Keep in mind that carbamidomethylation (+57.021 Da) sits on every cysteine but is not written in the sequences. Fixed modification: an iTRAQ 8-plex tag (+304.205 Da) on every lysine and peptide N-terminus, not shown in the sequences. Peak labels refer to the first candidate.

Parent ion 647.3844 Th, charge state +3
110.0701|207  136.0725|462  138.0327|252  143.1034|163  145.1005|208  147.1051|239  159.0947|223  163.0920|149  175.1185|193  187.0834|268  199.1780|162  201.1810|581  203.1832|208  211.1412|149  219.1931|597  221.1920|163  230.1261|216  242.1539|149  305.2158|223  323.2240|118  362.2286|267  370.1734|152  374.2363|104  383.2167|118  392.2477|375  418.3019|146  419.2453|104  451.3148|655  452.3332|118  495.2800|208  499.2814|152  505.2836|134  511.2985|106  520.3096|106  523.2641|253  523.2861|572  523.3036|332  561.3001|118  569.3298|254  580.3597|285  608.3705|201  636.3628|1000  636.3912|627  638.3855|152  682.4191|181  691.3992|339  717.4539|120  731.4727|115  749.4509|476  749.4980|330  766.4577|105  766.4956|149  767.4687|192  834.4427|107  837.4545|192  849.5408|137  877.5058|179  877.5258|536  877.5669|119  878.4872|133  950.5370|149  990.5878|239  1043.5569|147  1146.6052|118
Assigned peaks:
- 451.3148: y1 +K
- 580.3597: y2 +E
- 837.4545: y4 +EQ
- 950.5370: y5 +L
- 392.2477: b1 +S
- 523.2861: b2 +M
- 636.3628: b3 +I
- 749.4509: b4 +I
- 877.5058: b5 +Q
- 990.5878: b6 +I
- 691.3992: y3-NH3
- 523.3036: y6-H2O^2
- 495.2800: a2
- 608.3705: a3
Best hit: SMIIQILEQEK (confidence 99%)
PTMs: only the fixed ones
Elemental formula: C72[13C]14H150N20[15N]2O25S
Calculated mass: 1939.1274 Da
Protein match: Eukaryotic translation initiation factor 3 subunit L (Ahy_A10g048141, A0A444X6U8)
Order not shown by the fragments: E8-Q9

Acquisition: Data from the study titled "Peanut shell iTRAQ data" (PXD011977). This one is from Arachis hypogaea. The sample: run type: fraction series; material: shell; extract: high-pH reversed-phase peptide fraction; itraq channels: mixed treatment conditions. Cleavage enzyme: trypsin. Spectrometer: TripleTOF 5600.